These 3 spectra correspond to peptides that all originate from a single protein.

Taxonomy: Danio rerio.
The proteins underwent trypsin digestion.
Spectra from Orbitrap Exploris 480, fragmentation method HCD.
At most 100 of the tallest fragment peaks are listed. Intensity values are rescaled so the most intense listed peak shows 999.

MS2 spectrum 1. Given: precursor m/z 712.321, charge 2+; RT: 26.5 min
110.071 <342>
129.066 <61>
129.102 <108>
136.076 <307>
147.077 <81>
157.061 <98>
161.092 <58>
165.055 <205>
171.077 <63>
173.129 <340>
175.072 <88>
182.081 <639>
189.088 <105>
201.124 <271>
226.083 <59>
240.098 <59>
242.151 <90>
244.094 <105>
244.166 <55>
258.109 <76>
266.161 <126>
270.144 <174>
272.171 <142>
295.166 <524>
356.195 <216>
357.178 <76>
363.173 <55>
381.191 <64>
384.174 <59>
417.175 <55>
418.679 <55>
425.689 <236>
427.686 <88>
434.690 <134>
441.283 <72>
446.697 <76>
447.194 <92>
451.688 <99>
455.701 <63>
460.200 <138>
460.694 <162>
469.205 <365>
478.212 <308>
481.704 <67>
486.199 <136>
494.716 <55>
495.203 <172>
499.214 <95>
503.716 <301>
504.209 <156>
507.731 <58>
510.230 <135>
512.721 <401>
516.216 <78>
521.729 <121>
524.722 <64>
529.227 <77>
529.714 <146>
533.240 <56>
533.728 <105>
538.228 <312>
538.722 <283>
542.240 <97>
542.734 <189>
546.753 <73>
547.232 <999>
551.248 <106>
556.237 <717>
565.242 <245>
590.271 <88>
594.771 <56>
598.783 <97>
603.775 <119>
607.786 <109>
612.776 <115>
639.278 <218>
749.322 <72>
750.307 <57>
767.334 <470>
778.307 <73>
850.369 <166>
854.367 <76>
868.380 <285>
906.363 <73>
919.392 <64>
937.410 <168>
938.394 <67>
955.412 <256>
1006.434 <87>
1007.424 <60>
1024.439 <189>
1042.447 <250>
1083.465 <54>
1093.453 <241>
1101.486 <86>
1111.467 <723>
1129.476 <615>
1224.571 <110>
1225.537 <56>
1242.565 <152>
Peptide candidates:
1. HKDEEQTSSSLY - confident
Peak identities: imm. H 110.071, imm. Y 136.076, internal SS-28 147.077, internal SS-18 157.061, internal TS-28 161.092, internal TS-18 171.077, internal SL-28 173.129, internal SS 175.072, y(1) 182.081, internal TS 189.088, internal SL 201.124, internal EQ-18 240.098, internal EQ 258.109, b(2) 266.161, y(2) 295.166, b(3)-18 363.173, b(3) 381.191, b(6)^2 384.174, b(7)-18^2 425.689, b(7)^2 434.690, b(8)-18^2 469.205, b(8)^2 478.212, b(4) 510.230, b(9)-18^2 512.721, b(9)^2 521.729, b(10)-18^2 556.237, b(10)^2 565.242, b(11)-18^2 612.776, b(5) 639.278, b(6)-18 749.322, b(6)-17 750.307, b(6) 767.334, b(7)-18 850.369, b(7) 868.380, b(8)-18 937.410, b(8)-17 938.394, b(8) 955.412, b(9)-18 1024.439, b(9) 1042.447, a(10) 1101.486, b(10)-18 1111.467, b(10) 1129.476, b(11)-17 1225.537, b(11) 1242.565

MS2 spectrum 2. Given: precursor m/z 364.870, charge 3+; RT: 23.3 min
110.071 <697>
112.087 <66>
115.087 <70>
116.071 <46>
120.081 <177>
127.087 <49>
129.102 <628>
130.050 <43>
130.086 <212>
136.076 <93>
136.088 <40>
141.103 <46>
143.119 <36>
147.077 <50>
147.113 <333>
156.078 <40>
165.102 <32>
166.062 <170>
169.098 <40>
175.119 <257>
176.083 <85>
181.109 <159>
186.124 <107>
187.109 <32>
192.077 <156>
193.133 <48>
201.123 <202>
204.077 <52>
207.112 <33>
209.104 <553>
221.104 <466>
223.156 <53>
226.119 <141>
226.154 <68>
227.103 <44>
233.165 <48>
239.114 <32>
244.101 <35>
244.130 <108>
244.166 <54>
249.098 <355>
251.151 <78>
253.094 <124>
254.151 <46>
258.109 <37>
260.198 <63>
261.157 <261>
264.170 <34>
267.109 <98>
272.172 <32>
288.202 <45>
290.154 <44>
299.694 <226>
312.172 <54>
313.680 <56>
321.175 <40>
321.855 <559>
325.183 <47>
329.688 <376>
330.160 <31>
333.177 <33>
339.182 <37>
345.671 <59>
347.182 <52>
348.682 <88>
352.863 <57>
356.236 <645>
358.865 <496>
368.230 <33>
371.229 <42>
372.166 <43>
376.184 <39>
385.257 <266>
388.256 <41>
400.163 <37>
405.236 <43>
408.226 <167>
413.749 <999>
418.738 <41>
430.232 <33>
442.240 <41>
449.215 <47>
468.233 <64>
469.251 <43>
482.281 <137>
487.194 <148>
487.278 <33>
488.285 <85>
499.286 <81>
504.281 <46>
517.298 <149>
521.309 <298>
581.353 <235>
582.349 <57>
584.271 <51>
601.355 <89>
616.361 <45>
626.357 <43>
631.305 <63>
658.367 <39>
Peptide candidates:
1. EHDIGRPLR - confident
Peak identities: imm. H 110.071, imm. R-17 112.087, y(1) 175.119, y(3)^2 193.133, a(2) 239.114, b(2)-18 249.098, b(2) 267.109, y(2) 288.202, y(5)^2 299.694, y(8)^3 321.855, b(6)-18^2 345.671, y(6)^2 356.236, p-18^3 358.865, y(3)-17 368.230, y(3) 385.257, y(7)-17^2 405.236, y(7)^2 413.749, internal DIGR 442.240, y(8)^2 482.281, y(5)-17 581.353

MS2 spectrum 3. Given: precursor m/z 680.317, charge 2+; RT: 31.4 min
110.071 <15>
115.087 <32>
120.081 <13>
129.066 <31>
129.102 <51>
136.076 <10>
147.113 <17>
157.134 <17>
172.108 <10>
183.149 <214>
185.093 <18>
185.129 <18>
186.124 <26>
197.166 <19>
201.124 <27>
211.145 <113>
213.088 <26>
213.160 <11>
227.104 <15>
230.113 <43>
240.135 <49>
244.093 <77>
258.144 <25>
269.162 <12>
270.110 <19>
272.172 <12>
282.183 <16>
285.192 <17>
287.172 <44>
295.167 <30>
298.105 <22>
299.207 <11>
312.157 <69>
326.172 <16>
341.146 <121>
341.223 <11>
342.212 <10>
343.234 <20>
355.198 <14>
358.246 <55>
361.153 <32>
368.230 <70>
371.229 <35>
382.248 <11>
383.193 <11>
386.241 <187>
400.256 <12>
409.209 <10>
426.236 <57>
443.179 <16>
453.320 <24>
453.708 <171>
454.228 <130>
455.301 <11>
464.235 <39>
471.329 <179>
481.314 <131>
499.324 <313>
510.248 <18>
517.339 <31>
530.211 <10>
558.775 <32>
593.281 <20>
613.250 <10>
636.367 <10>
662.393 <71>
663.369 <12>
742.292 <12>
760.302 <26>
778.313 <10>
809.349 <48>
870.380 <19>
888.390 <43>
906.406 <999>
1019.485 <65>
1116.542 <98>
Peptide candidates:
1. AGDPLPESESTEK - confident
Peak identities: b(2) 129.066, y(1)-18 129.102, y(1) 147.113, internal PL-28 183.149, internal DP-28 185.093, internal PL 211.145, internal DP 213.088, internal PE 227.104, b(3) 244.093, y(2)-18 258.144, internal GDP 270.110, internal DPL 326.172, b(4) 341.146, internal GDPL 383.193, a(5) 426.236, internal PESE 443.179, y(8)^2 453.708, b(5) 454.228, y(4) 464.235, y(9)^2 510.248, internal PESES 530.211, y(10)^2 558.775, y(5) 593.281, y(7) 809.349, y(8)-18 888.390, y(8) 906.406, y(9) 1019.485, y(10) 1116.542

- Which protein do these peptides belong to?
  Amine oxidase (aoc2, A0A8M1N4I9).

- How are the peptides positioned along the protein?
  EHDIGRPLR (421-429), AGDPLPESESTEK (599-611), HKDEEQTSSSLY (625-636).

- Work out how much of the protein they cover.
  Coverage 5% (34/754 residues).